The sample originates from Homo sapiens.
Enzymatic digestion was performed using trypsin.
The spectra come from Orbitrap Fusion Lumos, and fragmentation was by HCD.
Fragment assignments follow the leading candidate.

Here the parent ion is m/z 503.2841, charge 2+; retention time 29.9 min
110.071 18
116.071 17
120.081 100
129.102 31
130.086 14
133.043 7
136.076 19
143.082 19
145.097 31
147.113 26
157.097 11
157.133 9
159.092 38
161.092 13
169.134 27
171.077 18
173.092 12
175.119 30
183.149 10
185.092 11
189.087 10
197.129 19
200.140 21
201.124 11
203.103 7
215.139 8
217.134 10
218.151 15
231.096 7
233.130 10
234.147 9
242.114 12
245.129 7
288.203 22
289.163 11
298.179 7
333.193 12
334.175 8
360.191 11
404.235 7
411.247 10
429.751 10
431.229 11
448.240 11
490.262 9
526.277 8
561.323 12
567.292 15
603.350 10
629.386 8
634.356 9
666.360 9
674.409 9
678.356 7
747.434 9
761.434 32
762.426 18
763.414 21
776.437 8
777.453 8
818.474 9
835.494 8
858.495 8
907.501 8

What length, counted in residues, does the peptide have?
Length: 9 residues.

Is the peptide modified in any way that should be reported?
Nope.

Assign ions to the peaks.
147.113 [y1 +K], 218.151 [y2 +A], 448.240 [y4 +TE], 561.323 [y5 +L], 674.409 [y6 +L], 761.434 [y7 +S], 858.495 [y8 +P], 429.751 [y8^2], 245.129 [b2 +FP], 129.102 [y1-H2O], 130.086 [y1-NH3], 200.140 [y2-H2O], 201.124 [y2-NH3], 217.134 [a2], 298.179 [PSL internal], 120.081 [imm. F]

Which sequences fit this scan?
FPSLLTEAK (high, 99%)

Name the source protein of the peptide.
DCN1-like protein 3 (DCUN1D3, Q8IWE4), residues 166 to 174.